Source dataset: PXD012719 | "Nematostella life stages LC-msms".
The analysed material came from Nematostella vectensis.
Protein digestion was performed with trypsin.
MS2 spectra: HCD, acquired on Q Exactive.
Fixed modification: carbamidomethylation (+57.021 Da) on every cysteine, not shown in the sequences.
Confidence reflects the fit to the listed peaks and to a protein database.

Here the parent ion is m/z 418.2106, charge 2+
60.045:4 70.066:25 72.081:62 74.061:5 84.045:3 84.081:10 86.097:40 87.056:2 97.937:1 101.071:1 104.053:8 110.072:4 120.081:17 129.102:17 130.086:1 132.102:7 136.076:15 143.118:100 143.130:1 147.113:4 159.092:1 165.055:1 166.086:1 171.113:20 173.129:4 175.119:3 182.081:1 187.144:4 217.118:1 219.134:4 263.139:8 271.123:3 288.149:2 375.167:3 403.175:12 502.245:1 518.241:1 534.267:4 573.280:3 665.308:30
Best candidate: AVMRDPF
Probability correct: 85%
Modified residues: none; Elemental formula: C37H58N10O10S; Monoisotopic mass: 834.4058 Da; Mass error: +1.0 ppm; Matched intensity: 67%; Backbone bonds with an ion: 4 of 6; Neutral mass: 834.407 Da; Termini: one end was not made by the enzyme
Interpreted peaks:
m/z 70.066: imm(P)
m/z 72.081: imm(V)
m/z 104.053: imm(M)
m/z 120.081: imm(F)
m/z 143.118: a2
m/z 166.086: y1
m/z 171.113: b2
m/z 263.139: y2
m/z 288.149: int. MR
m/z 403.175: int. MRD
m/z 502.245: int. VMRD
m/z 534.267: y4
m/z 573.280: b5
m/z 665.308: y5